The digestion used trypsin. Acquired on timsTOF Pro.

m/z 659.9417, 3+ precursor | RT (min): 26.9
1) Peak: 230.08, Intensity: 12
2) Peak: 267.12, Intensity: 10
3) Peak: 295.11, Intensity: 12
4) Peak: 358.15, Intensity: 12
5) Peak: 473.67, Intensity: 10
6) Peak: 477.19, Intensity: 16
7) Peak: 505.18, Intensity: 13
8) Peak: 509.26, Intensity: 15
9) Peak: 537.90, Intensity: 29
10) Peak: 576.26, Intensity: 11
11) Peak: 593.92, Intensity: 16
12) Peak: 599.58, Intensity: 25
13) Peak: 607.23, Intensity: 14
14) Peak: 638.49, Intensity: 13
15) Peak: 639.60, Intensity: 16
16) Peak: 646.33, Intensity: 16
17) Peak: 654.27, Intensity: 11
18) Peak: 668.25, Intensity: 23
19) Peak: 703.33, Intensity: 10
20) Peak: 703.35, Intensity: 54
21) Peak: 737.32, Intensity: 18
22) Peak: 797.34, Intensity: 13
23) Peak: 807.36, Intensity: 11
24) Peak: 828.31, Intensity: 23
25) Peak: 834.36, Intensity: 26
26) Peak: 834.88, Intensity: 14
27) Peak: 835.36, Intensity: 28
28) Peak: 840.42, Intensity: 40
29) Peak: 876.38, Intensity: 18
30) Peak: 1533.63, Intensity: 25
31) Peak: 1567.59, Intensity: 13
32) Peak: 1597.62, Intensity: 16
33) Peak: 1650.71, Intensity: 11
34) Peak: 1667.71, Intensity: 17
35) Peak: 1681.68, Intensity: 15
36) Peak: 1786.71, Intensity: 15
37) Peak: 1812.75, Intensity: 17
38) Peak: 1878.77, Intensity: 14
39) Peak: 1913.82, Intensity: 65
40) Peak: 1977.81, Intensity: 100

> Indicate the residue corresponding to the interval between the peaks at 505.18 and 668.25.
The two peaks differ by 163.07; this matches tyrosine (Y), residue mass 163.06.

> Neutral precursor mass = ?
The expression (m/z − 1.00728) × 3 evaluates to 1976.803 Da.

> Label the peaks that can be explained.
[(477.19, "a4"), (505.18, "b4"), (509.26, "y4"), (646.33, "y5"), (654.27, "parent-17^3"), (668.25, "b5"), (703.35, "y6"), (737.32, "y11^2"), (797.34, "y12-17^2"), (834.36, "y13^2"), (840.42, "y7"), (1597.62, "b12"), (1650.71, "y13-17"), (1667.71, "y13"), (1977.81, "parent")]

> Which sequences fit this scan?
YM(ox)GHYYC(cam)FHGHQFSK
Probability correct: 99%
Could also be: none close

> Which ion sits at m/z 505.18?
m/z 505.18: b4, the first 4 residues (YMGH), charge 1+.